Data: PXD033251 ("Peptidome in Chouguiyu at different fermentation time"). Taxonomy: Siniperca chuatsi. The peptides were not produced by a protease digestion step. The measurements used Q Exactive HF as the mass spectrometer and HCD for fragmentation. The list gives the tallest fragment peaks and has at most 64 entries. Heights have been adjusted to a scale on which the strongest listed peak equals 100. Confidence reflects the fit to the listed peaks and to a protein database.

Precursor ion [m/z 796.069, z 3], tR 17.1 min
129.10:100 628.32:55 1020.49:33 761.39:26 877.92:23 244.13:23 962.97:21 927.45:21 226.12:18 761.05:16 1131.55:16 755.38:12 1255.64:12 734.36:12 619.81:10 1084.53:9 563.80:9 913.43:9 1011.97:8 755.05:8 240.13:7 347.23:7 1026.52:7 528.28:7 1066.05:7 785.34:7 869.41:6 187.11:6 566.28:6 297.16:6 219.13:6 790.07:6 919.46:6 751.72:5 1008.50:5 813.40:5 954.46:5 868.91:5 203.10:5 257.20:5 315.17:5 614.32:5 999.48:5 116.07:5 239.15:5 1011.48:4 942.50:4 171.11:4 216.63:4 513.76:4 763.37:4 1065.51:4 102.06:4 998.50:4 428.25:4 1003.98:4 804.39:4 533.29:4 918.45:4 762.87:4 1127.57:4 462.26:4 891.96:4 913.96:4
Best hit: KQKQREEQAEPDGTEVADKIS (near certain)
Modified residues: none
Chemical formula: C98H164N30O39
Calculated mass: 2385.1772 Da
Matched intensity: 56%
Bond coverage: 12 of 20
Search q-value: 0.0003
Peak labels: imm E = 102.06, internal-VA = 171.11, y2 = 219.13, b2-H2O = 239.15, b2-NH3 = 240.13, internal-DK = 244.13, internal-ADK = 315.17, y3 = 347.23, internal-ADKI = 428.25, y4 = 462.26, b8²⁺ = 528.28, y5 = 533.29, b9²⁺ = 563.80, y11²⁺ = 566.28, b10-NH3²⁺ = 619.81, b10²⁺ = 628.32, b12²⁺ = 734.36, b13²⁺ = 762.87, b13²⁺ 13C = 763.37, precursor-H2O³⁺ = 790.07, b14-H2O²⁺ = 804.39, b14²⁺ = 813.40, b15-H2O²⁺ = 868.91, b15-NH3²⁺ = 869.41, b15²⁺ = 877.92, b16-H2O²⁺ = 918.45, b16²⁺ = 927.45, b17-NH3²⁺ = 954.46, b17²⁺ = 962.97, b18-H2O²⁺ = 1011.48, b18-NH3²⁺ = 1011.97, b18²⁺ = 1020.49, y19²⁺ = 1065.51, b19²⁺ = 1084.53, y11 = 1131.55, b10 = 1255.64